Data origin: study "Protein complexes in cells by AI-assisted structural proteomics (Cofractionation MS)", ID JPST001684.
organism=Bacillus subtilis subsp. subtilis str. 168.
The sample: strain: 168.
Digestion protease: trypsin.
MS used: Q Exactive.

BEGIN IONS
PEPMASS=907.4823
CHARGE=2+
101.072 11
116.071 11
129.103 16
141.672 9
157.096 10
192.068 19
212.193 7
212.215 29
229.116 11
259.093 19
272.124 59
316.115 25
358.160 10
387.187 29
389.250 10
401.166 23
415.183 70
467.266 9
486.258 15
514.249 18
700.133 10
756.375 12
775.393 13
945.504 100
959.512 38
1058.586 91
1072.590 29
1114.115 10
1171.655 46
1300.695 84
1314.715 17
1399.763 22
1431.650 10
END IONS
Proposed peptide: unidentified